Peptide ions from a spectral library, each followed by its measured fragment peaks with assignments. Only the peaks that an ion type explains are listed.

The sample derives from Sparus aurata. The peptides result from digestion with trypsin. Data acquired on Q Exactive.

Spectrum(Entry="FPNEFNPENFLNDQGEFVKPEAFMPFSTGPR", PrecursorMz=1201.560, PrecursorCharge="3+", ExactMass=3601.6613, peak_mz=[277.119,341.145,359.171,460.218,488.213,602.255,721.324,732.297,732.868,744.366,749.324,761.392,892.435,1039.495,1089.461,1110.532,1219.506,1236.535,1314.622,1336.634,1427.681,1464.729,1484.698,1563.789,1578.693,2024.975], rel=[5,16,5,6,22,11,4,7,7,4,26,18,7,6,6,10,5,5,4,100,20,19,9,10,4,6], ann=["EF internal","PNE internal","b3","a4","b4","PNEFN internal","a6","b6-NH3","y13++","y7-NH3","b6","y7","y8","y9","b9","y10","b10-NH3","b10","y23++","y12","y25++","y13","y26++","y14","b13","y18"])
Chance of being right: 0.99

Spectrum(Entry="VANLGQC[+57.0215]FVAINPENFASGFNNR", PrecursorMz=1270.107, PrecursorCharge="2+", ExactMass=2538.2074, peak_mz=[175.119,186.087,228.134,285.155,289.162,299.171,346.118,370.244,398.240,403.205,407.174,413.214,550.272,566.293,583.321,607.293,694.325,726.324,743.351,765.362,873.389,890.418,912.431,972.463,989.487,1026.474,1043.502,1060.523,1155.510,1173.605,1235.549,1252.570,1349.592,1366.614,1462.677,1479.699,1533.712,1550.735,1632.781,1649.807,1796.873,1956.902,2141.984,2142.990], rel=[9,6,5,19,4,7,4,4,8,6,8,4,5,10,6,11,22,7,4,17,20,6,11,12,5,14,7,6,4,6,8,100,17,98,6,34,10,71,5,26,19,16,5,8], ann=["y1","AN internal","NL internal","b3","y2","ANL internal","GQC[+57.0215] internal","a4","b4","y3","C[+57.0215]FV internal","NLGQ internal","y4","b6-NH3","b6","y5","y6","b7-NH3","b7","y7","b8-NH3","b8","y8","b9-NH3","b9","y9","b10-NH3","b10","y10","b11","y11-NH3","y11","y12-NH3","y12","y13-NH3","y13","y14-NH3","y14","y15-NH3","y15","y16","y17","y19","y19 13C"])
Chance of being right: 0.99

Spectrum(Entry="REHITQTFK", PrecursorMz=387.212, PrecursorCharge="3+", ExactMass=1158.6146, peak_mz=[84.045,84.081,86.097,101.071,101.108,102.055,110.072,112.087,120.081,129.102,130.086,147.113,212.110,230.113,286.151,294.181,310.169,313.150,319.174,331.161,374.199,381.208,383.204,405.199,423.210,424.721,506.260,508.299,536.294,619.332,624.335,637.341], rel=[6,24,35,4,2,2,19,4,100,19,11,13,3,4,5,4,2,2,2,2,3,2,3,2,27,4,2,2,3,2,7,2], ann=["immonium E-H2O","immonium K-NH3","immonium L/I","immonium Q","immonium K","immonium E","immonium H","immonium R-NH3","immonium F","y1-H2O","y1-NH3","y1","b3++","TQ internal","b2","y2","b5-H2O++","TQT-H2O internal","b5++","TQT internal","b6-H2O++","precursor-H2O+++","b6++","b3-H2O","b3","b7-H2O++","y4-NH3","a4","b4","b5-H2O","y5","b5"])
Chance of being right: 0.99